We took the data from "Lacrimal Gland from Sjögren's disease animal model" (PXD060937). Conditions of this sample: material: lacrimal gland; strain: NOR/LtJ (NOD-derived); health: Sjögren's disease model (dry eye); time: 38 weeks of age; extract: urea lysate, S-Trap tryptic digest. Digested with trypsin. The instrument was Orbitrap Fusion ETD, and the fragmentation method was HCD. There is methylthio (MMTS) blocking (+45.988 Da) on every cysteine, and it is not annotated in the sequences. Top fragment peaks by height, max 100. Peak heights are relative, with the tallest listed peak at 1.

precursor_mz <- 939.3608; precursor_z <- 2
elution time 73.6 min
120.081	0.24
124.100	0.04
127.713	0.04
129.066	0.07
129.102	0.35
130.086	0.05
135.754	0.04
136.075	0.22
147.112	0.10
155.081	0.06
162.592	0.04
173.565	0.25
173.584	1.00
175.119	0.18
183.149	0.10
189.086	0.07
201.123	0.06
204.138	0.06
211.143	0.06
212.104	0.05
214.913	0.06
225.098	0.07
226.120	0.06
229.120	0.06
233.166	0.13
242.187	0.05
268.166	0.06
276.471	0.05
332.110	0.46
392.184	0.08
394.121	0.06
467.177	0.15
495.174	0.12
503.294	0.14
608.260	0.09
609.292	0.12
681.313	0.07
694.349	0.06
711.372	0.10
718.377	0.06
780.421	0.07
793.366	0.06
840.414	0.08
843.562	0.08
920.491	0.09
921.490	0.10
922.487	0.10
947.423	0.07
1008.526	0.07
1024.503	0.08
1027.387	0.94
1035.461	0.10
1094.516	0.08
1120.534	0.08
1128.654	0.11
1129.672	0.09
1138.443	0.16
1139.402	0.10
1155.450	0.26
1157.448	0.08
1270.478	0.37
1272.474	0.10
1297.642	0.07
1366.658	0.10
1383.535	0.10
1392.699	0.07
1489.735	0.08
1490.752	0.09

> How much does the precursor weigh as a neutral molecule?
By the relation M = (m/z − 1.00728) × 2, M is 1876.707 Da.

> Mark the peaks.
y1 +R 175.119
y4 +TIN 503.294
y8 1027.387
y9 +Q 1155.450
y10 +D 1270.478
y11 +L 1383.535
b3 +TDD 332.110
b4 +Y 495.174
b5 +L 608.260
a2 189.086
a4 467.177
internal DYL 392.184
immonium Y 136.075

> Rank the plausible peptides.
TDDYLDQPCCETINR (0.99)

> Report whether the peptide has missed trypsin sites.
Count: 0.